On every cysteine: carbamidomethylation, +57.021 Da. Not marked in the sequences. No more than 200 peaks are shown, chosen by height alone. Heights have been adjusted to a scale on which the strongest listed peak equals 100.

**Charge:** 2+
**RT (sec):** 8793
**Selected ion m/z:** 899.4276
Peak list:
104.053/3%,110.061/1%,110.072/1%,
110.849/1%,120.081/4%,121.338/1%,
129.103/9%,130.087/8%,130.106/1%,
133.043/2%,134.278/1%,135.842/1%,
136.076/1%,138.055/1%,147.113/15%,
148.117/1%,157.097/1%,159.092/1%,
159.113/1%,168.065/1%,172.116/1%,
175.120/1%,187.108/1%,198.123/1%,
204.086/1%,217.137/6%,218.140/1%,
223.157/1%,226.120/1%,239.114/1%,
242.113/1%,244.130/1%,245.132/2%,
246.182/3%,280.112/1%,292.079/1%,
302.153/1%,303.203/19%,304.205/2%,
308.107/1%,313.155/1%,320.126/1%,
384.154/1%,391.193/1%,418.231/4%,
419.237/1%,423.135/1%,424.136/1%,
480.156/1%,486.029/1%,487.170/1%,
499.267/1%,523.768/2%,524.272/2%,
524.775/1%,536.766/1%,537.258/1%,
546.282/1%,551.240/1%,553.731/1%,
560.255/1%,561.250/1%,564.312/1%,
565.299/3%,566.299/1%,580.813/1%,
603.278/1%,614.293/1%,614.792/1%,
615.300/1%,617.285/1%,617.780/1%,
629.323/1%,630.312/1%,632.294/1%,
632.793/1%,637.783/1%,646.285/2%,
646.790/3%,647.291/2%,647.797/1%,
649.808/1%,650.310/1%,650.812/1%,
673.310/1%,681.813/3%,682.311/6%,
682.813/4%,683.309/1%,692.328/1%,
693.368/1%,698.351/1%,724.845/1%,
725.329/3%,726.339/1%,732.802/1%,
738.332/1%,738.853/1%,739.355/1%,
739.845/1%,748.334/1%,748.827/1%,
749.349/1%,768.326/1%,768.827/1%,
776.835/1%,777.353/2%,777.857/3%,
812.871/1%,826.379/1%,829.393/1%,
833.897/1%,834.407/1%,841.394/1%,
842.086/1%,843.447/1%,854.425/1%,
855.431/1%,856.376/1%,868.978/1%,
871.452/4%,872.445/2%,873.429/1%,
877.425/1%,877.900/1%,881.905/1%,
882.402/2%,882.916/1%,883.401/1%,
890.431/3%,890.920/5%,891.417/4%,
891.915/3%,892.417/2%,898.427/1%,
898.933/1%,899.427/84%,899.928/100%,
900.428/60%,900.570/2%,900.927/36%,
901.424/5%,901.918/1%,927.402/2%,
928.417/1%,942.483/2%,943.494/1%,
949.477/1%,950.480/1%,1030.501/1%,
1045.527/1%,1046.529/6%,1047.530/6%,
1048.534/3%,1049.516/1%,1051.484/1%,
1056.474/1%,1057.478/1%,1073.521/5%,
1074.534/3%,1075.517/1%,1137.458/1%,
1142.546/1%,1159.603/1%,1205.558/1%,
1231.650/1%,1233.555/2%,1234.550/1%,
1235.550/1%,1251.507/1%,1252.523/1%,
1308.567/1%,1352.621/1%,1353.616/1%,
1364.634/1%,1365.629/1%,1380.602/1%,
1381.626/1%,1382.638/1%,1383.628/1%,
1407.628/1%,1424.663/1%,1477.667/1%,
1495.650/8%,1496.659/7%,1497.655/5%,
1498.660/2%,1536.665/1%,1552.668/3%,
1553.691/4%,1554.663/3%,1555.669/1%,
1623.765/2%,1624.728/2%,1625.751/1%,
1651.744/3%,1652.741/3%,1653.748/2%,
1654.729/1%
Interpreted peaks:
y_1 +K 147.113
y_2 +V 246.182
y_3 +G 303.203
y_4 +D 418.231
y_5 +F 565.299
y_6 +C 725.329
y_7 +M 856.376
y_8 +A 927.402
y_14++ 777.353
y_15++ +L 833.897
b_2 +ML 245.132
b_3 +G 302.153
b_6 +NGR 629.323
b_8 +LE 871.452
b_9 +A 942.483
b_10 +M 1073.521
b_10++ 537.258
b_11 +C 1233.555
b_11++ 617.285
b_12 +F 1380.602
b_13 +D 1495.650
b_13++ 748.334
b_14 +G 1552.668
b_14++ 776.835
b_15 +V 1651.744
b_15++ 826.379
y_1-H2O 129.103
y_1-NH3 130.087
y_12-H2O 1364.634
y_12-NH3 1365.629
y_13-H2O++ 739.845
b_8-NH3 854.425
b_12-H2O++ 681.813
b_12-NH3++ 682.311
b_14-NH3++ 768.326
a_2 217.137
a_8 843.447
a_10 1045.527
a_11 1205.558
a_12 1352.621
parent-H2O++ 890.431
parent-NH3++ 890.920
parent++ 899.427
int(GV) 157.097
int(CF-CO) 280.112
int(MC) 292.079
int(CF) 308.107
int(FDG) 320.126
int(CFD) 423.135
int(CFDG) 480.156
imm(M) 104.053
imm(F) 120.081
imm(C(cam)) 133.043
y_1-H2O isotope 130.106
y_1 isotope 148.117
a_2 isotope 218.140
y_3 isotope 304.205
y_4 isotope 419.237
int(CFD) isotope 424.136
y_5 isotope 566.299
b_11++ isotope 617.780
b_12-NH3++ isotope 682.813
b_12-NH3++ 2nd isotope 683.309
y_6 isotope 726.339
b_14-NH3++ isotope 768.827
y_14++ isotope 777.857
y_15++ isotope 834.407
b_8-NH3 isotope 855.431
parent-NH3++ isotope 891.417
parent-NH3++ 2nd isotope 891.915
parent-NH3++ 3rd isotope 892.417
parent++ isotope 899.928
parent++ 2nd isotope 900.428
parent++ 3rd isotope 900.927
b_9 isotope 943.494
b_10 isotope 1074.534
b_11 isotope 1234.550
b_11 2nd isotope 1235.550
a_12 isotope 1353.616
b_13 isotope 1496.659
b_13 2nd isotope 1497.655
b_13 3rd isotope 1498.660
b_15 isotope 1652.741
b_15 2nd isotope 1653.748
Top hit: MLGNGRLEAMCFDGVK, probability 99%
Theoretical neutral mass: 1796.8372 Da | Precursor error: +1.9 ppm | Explained intensity: 83% | Bond coverage: 12 of 15 | Source protein: Eukaryotic translation initiation factor 1A, X-chromosomal (EIF1AX, P47813) | Neutral mass: 1796.841 Da | Stretches of unproven order: N4-R6, L7-E8

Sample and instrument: Organism(s): Homo sapiens. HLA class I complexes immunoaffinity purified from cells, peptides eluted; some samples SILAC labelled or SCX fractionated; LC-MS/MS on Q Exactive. Conditions of this sample: material: cells; extract: HLA class I bound peptides (immunoprecipitation); fraction: SCX fraction 3. Fragmented using HCD.